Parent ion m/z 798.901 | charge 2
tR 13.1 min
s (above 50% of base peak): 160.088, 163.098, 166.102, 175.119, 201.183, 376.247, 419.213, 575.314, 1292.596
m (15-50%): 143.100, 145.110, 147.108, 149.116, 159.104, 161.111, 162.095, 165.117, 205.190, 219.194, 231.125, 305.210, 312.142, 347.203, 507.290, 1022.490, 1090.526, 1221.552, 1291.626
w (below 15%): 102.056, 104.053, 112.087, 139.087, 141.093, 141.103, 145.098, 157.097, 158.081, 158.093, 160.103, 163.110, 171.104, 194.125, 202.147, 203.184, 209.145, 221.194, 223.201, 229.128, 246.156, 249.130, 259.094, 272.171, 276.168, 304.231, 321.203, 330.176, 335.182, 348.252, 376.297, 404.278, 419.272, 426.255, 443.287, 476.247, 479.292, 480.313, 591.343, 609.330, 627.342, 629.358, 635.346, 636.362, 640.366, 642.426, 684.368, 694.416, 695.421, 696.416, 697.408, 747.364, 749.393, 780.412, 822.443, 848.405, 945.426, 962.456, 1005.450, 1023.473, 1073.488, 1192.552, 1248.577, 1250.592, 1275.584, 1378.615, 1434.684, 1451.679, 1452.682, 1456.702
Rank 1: [+304.2054]-AMQNTGDVETAR
Confidence: 99%
Monoisotopic mass: 1595.7880 Da
Intensity explained: 28%
Neutral mass: 1595.787 Da
Residues the ladder does not order: G6-D7
Marked peaks:
y1	175.119
y2	246.156
y3	347.203
y4	476.247
y5	575.314
y7	747.364
y8	848.405
y9	962.456
y10	1090.526
y11	1221.552
b1	376.247
b2	507.290
b3	635.346
b4	749.393
b7	1022.490
b9	1250.592
y1-NH3	158.093
y2-NH3	229.128
y3-NH3	330.176
y9-NH3	945.426
y10-NH3	1073.488
b7-NH3	1005.450
a1	348.252
a2	479.292
immonium E	102.056
immonium M	104.053
immonium R-NH3	112.087

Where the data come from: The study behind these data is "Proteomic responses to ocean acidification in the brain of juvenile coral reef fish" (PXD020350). The sample analysed here came from Acanthochromis polyacanthus. Cleavage enzyme: trypsin. The data come from Q Exactive HF.